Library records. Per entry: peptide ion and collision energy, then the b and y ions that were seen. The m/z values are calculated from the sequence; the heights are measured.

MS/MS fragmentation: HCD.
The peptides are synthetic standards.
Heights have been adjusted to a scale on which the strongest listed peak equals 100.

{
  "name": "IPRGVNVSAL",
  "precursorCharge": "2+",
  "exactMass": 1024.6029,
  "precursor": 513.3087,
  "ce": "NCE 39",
  "mz_array": [132.102,203.139,211.144,290.171,319.193,367.245,368.727,412.243,424.267,523.335,637.378,736.446,815.473,823.478,894.516,912.526],
  "intensity_array": [61,37,2,3,8,6,2,3,3,9,100,28,3,32,17,15],
  "annotation": ["y1","y2","b2","y3","b6++","b3","b7++","b8++","b4","b5","b6","b7","y8","b8","b9","y9"]
}

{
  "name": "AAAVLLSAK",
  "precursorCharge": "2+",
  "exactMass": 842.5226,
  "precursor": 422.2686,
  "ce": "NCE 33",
  "mz_array": [143.081,147.113,214.119,218.150,305.182,313.187,315.713,418.266,426.271,531.350,630.419,701.456,772.493],
  "intensity_array": [100,23,44,22,78,6,2,60,2,99,50,75,13],
  "annotation": ["b2","y1","b3","y2","y3","b4","y6++","y4","b5","y5","y6","y7","y8"]
}

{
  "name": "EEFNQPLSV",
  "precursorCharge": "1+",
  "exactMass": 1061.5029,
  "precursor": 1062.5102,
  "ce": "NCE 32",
  "mz_array": [205.118,259.092,318.202,406.161,415.255,520.204,543.314,648.262,745.315,858.399,945.431],
  "intensity_array": [17,41,7,20,100,22,7,35,5,5,3],
  "annotation": ["y2","b2","y3","b3","y4","b4","y5","b5","b6","b7","b8"]
}

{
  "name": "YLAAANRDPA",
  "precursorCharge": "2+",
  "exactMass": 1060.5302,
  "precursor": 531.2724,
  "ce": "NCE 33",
  "mz_array": [187.108,277.155,302.135,348.192,419.229,458.236,572.279,643.316,714.353,785.390,875.437,898.474],
  "intensity_array": [10,41,1,13,2,2,12,26,35,100,5,8],
  "annotation": ["y2","b2","y3","b3","b4","y4","y5","y6","y7","y8","b8","y9"]
}

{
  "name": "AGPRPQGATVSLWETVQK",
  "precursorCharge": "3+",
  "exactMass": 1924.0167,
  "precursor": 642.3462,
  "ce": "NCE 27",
  "mz_array": [129.066,147.113,226.119,275.171,332.680,368.198,374.240,382.220,395.708,418.722,452.250,468.257,475.287,479.272,495.766,511.773,545.301,568.315,604.330,607.331,661.354,664.353,725.875,735.390,772.409,776.399,790.409,836.437,889.963,898.986,903.493,935.506,990.525,1022.538,1089.594,1135.622,1190.642],
  "intensity_array": [2,12,3,10,2,14,8,3,12,28,6,12,20,1,2,22,5,5,37,8,8,6,4,25,4,3,100,31,2,3,21,19,62,10,8,12,4],
  "annotation": ["b2","y1","b3","y2","b7++","b8++","y3","b4","y6++","b9++","y7++","b10++","y4","b5","y8++","b11++","y9++","b12++","y5","b6","b13++","b7","b14++","b8","y14++","b15++","y6","b9","b17++","y16++","y7","b10","y8","b11","y9","b12","y10"]
}

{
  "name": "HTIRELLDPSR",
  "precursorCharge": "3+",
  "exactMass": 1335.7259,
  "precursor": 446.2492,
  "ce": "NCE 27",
  "mz_array": [175.119,180.106,239.114,254.653,319.174,359.204,375.716,432.259,474.231,489.772,493.275,538.298,549.817,581.814,587.315,600.341,700.399,750.426,829.441,978.537],
  "intensity_array": [10,2,10,2,4,100,8,6,8,57,2,1,22,2,6,66,2,2,2,1],
  "annotation": ["y1","y3++","b2","b4++","b5++","y3","b6++","b7++","y4","b8++","y8++","b9++","y9++","b10++","y5","y10++","y6","b6","y7","b8"]
}

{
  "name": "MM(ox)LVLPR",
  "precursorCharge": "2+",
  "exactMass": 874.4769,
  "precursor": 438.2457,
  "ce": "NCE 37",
  "mz_array": [175.119,272.172,279.083,385.256,392.167,484.324,597.408,744.444],
  "intensity_array": [31,39,31,32,7,61,100,5],
  "annotation": ["y1","y2","b2","y3","b3","y4","y5","y6"]
}

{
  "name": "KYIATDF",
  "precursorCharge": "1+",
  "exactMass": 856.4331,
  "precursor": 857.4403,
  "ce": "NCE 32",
  "mz_array": [166.086,281.113,292.166,382.161,405.250,453.198,476.287,566.282,577.334,692.361],
  "intensity_array": [12,36,40,29,100,17,94,12,43,75],
  "annotation": ["y1","y2","b2","y3","b3","y4","b4","y5","b5","b6"]
}

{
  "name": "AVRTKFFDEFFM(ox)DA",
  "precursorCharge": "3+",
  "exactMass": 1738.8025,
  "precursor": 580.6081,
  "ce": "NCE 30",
  "mz_array": [171.113,205.082,327.214,352.117,352.216,425.750,428.262,483.264,499.186,547.785,556.357,621.319,694.854,703.425,825.885,850.493,965.520,1094.563,1241.631],
  "intensity_array": [7,89,9,16,14,11,8,12,5,29,19,100,62,15,22,18,14,6,9],
  "annotation": ["b2","y2","b3","y3","b6++","b7++","b4","b8++","y4","b9++","b5","b10++","b11++","b6","b13++","b7","b8","b9","b10"]
}

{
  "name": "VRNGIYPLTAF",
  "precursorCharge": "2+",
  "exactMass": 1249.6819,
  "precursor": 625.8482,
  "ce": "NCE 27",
  "mz_array": [166.086,237.123,256.177,338.171,352.198,400.724,451.255,507.790,540.325,543.309,548.308,703.389,711.371,800.441,913.525,1014.573,1085.610],
  "intensity_array": [32,28,2,9,3,27,2,22,18,6,22,100,6,1,47,33,18],
  "annotation": ["y1","y2","b2","y3","b6++","b7++","y4","b9++","b5","b10++","y5","b6","y6","b7","b8","b9","b10"]
}